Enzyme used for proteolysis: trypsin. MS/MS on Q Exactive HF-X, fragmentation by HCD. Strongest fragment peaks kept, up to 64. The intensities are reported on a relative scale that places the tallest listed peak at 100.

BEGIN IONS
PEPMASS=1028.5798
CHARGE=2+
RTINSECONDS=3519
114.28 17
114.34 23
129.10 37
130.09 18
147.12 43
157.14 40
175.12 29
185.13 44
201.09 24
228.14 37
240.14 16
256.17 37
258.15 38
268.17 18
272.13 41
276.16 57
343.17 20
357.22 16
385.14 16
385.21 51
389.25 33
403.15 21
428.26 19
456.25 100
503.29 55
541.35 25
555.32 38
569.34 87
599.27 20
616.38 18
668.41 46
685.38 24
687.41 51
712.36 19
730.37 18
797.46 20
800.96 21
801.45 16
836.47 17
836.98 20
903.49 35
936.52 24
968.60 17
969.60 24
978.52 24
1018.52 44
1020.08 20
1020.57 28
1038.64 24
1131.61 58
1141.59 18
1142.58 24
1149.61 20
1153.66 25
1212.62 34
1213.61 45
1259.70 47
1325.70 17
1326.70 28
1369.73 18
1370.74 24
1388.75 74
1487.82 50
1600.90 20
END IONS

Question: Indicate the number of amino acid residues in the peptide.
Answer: It has 19 residues.

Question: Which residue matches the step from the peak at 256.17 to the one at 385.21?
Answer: The residue matching the gap of 129.04 is glutamate (E), residue mass 129.04.

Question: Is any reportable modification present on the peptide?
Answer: Modifications to report: none.

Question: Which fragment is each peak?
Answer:
* 147.12 = y1+
* 276.16 = y2+
* 389.25 = y3+
* 503.29 = y4+
* 616.38 = y5+
* 687.41 = y6+
* 903.49 = y8+
* 1018.52 = y9+
* 1131.61 = y10+
* 1259.70 = y11+
* 1388.75 = y12+
* 1487.82 = y13+
* 1600.90 = y14+
* 800.96 = y14++
* 836.47 = y15++
* 936.52 = y17++
* 185.13 = b2+
* 256.17 = b3+
* 385.21 = b4+
* 456.25 = b5+
* 569.34 = b6+
* 668.41 = b7+
* 797.46 = b8+
* 1038.64 = b10+
* 1153.66 = b11+
* 685.38 = b13++
* 129.10 = y1-H2O+
* 130.09 = y1-NH3+
* 258.15 = y2-H2O+
* 1370.74 = y12-H2O+
* 157.14 = a2+
* 428.26 = a5+
* 201.09 = internal-AE
* 228.14 = internal-LN
* 272.13 = internal-AEA

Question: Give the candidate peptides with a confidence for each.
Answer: AIAEALVEKLDTDALNIEK
Confidence: 99%
Looks chimeric with: EGTDITLIAYGAM(+15.99)VQESLK/2 at m/z 1028.03, with b4+ 403.15, b7+ 730.37, y11+ 1212.62, y12+ 1325.70